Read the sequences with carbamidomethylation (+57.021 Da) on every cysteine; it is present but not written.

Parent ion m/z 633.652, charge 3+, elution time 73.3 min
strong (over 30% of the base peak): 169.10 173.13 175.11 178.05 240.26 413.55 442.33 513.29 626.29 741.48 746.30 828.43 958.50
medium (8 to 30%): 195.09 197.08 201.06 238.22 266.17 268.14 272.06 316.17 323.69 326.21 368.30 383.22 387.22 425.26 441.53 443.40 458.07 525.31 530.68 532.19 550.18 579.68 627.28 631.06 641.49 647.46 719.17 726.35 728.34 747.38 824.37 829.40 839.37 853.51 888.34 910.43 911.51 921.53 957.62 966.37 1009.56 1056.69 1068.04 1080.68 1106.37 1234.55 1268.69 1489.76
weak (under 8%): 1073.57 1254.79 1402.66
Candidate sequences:
- GHFSMSVPVESDIAPVAR - 0.99
Calculated mass: 1897.9356 Da
Intensity explained: 43%
Source protein: Alpha-2-macroglobulin (A2M, Q7SIH1)
Species: Bos taurus
Measured neutral mass: 1897.934 Da
Fragment ions: 173.13 (y3^2+), 175.11 (y1), 195.09 (b2), 425.26 (y4-NH3), 442.33 (y4), 443.40 (y4 isotope), 513.29 (y5), 532.19 (a5), 579.68 (b11^2+), 626.29 (y6), 728.34 (b7-H2O), 741.48 (y7), 746.30 (b7), 747.38 (b7 isotope), 828.43 (y8), 829.40 (y8 isotope), 921.53 (y17^2+), 957.62 (y9), 1056.69 (y10)

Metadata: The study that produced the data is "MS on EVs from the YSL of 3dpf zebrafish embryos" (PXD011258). Source organism: Danio rerio. The peptides come from proteins digested with trypsin. Instrument: LTQ Orbitrap; fragmentation: HCD. Fragment masses are of low resolution, good to about 0.5 m/z.